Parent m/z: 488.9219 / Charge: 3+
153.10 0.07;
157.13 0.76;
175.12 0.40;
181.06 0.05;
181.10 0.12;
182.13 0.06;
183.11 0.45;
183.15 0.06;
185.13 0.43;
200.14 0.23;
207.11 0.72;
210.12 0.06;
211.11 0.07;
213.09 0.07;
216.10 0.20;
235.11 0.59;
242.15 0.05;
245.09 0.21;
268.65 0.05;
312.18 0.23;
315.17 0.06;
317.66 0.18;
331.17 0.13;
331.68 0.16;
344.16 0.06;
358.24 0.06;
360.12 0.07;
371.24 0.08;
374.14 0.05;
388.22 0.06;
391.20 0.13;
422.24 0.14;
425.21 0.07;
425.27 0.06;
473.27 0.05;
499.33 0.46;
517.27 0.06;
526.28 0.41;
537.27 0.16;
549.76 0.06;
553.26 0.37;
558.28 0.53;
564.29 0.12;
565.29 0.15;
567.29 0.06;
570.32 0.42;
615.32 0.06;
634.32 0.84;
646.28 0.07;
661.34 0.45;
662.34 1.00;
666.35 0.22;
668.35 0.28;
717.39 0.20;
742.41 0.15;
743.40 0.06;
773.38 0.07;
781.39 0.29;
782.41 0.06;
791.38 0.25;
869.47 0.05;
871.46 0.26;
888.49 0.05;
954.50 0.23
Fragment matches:
- y3, 422.24
- y4, 537.27
- y5, 634.32
- y5^2, 317.66
- y6, 781.39
- y6^2, 391.20
- b3, 315.17
- y3-CH4SO, 358.24
- y4-CH4SO, 473.27
- y5-CH4SO, 570.32
- y6-CH4SO, 717.39
- y10-NH3^2, 567.29
- b2-H2O, 210.12
- b2-NH3, 211.11
- b4-H2O, 425.21
- b7-H2O, 666.35
- a2, 200.14
Hits:
1. QVSQAGIFPDM(+15.99)KK - 0.90
Chemical formula: C64H105N17O20S | Monoisotopic mass: 1463.7443 Da | Error: -0.3 ppm | Explained intensity: 24% | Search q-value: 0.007 | Precursor neutral mass: 1463.744 Da

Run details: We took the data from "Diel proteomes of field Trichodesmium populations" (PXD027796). Conditions of this sample: organism: Trichodesmium; material: colonies of mixed morphology; setting: open ocean surface, subtropical Atlantic; extract: SDS protein extract, tryptic digest. Digestion of the proteins employed trypsin. For these measurements the instrument was Q Exactive HF.